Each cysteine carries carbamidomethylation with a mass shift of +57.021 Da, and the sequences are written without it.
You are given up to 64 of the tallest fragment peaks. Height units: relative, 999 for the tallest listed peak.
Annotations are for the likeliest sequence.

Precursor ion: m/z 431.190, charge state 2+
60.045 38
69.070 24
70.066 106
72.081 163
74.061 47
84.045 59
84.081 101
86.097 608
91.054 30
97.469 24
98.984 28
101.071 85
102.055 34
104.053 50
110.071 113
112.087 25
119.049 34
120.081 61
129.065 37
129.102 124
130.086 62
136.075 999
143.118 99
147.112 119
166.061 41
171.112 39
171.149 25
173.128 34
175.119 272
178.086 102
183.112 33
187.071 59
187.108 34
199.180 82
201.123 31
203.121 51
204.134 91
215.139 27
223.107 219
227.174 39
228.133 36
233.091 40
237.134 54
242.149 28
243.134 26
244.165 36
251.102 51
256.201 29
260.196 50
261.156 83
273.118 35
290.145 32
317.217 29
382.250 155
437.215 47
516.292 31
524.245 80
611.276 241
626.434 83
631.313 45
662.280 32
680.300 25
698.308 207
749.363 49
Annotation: 60.045 [Imm-S], 112.087 [Imm-R-NH3], 120.081 [Imm-F], 136.075 [Imm-Y], 175.119 [y1], 223.107 [a2], 233.091 [b2-H2O], 251.102 [b2], 273.118 [y2-NH3], 290.145 [y2], 437.215 [y3], 524.245 [y4], 611.276 [y5], 680.300 [y6-H2O], 698.308 [y6]
Sequence: YSSSFDR
Match confidence: almost certain, 99%
Mods: none
Formula: C37H52N10O14
Calculated mass: 860.3664 Da
Share of listed intensity explained: 41%
Bonds covered: 6 of 6
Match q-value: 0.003
Stretches of unproven order: none

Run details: Organism of origin: Mus musculus. Experimental condition: genotype: wild type. Digestion of the proteins employed trypsin. The instrument was Q Exactive Plus, and the fragmentation method was HCD.